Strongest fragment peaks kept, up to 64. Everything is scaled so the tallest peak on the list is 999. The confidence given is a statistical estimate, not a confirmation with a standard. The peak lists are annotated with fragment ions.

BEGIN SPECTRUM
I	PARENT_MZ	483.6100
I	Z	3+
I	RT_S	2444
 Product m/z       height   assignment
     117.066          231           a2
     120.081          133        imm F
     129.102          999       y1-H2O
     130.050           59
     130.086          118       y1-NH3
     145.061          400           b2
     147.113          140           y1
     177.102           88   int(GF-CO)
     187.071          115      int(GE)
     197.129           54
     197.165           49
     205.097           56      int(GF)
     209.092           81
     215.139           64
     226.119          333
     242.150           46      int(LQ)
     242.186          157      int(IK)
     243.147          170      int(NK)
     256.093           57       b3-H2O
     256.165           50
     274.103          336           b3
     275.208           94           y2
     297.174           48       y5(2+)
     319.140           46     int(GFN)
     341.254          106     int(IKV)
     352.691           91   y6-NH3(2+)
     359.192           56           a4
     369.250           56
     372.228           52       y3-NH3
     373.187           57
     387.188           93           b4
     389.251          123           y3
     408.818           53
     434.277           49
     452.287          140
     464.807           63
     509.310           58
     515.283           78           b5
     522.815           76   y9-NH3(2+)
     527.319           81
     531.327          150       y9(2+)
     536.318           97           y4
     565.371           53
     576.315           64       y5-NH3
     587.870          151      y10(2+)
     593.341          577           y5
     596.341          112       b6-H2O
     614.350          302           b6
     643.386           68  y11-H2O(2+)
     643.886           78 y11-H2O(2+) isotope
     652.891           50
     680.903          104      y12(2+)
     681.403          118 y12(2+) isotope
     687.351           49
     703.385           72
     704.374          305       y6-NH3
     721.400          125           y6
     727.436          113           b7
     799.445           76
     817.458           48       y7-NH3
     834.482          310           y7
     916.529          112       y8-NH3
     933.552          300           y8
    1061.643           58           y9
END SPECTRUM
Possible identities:
- SGEIKVLQGFNKK via the M+1 peak, probability 0.90
PTMs: none; Calculated monoisotopic mass: 1446.8195 Da; Share of listed intensity explained: 82%; Bonds covered: 12 of 12; Protein: Golgi-associated PDZ and coiled-coil motif-containing protein (GOPC, Q9HD26); Protein positions: 412-424; Species: Homo sapiens; Order taken from the database: none

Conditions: Material from Homo sapiens was analysed. Fragmented by HCD.